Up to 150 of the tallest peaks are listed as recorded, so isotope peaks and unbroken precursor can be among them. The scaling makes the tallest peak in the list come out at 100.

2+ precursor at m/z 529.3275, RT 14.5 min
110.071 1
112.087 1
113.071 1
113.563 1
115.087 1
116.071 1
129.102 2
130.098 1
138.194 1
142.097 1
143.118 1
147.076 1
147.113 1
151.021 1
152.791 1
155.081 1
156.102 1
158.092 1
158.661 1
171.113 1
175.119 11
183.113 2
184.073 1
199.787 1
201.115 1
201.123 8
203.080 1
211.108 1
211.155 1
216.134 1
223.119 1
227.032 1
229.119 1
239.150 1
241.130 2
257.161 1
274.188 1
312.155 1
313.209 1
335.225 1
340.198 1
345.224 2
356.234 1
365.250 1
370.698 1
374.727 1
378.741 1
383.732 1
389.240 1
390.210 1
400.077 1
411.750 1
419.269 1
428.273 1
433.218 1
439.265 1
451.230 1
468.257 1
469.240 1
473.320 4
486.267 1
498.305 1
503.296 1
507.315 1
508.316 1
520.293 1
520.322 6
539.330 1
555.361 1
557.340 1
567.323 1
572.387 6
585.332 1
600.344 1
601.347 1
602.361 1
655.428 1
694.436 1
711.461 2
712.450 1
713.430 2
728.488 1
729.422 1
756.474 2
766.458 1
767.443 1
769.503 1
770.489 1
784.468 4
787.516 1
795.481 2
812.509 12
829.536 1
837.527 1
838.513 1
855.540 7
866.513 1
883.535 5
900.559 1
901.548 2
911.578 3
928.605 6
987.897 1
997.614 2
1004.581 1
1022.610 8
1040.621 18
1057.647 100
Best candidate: EVTRVKAVR (confidence 99%)
Mods: none | Cleavages seen: 8 of 8 | Precursor neutral mass: 1056.640 Da | Stretches of unproven order: none
Assigned peaks: prec (1057.647), y7-NH3 (812.509), y1 (175.119), a2 (201.123), a8 (855.540), y8 (928.605), prec-H2O 2+ (520.322), y5 (572.387), b8 (883.535), y4 (473.320), b7 (784.468), y8-NH3 (911.578), a7 (756.474), y3 (345.224), b6 (713.430), y6-NH3 (711.461), y7 (829.536), y1-NH3 (158.092), b2 (229.119), b4 (486.267), b7-H2O (766.458), y6 (728.488), imm. R-NH3 (112.087), y5-NH3 (555.361), y2-NH3 (257.161), b3-H2O (312.155), b7-H2O 2+ (383.732), y6-NH3 2+ (356.234), b8-NH3 (866.513), b2-H2O (211.108), b4-H2O (468.257), b4-NH3 (469.240), a5 (557.340), b5 (585.332), b7-NH3 (767.443), y2 (274.188), b5-H2O (567.323)

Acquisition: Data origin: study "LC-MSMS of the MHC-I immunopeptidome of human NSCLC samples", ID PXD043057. Source organism: Homo sapiens. Experimental condition: material: lung tumor tissue; clinical group: non-small cell lung carcinoma; extract: MHC class I immunoprecipitation (W6/32), eluted peptides. The workflow contained no protease digestion step. Instrument = orbitrap.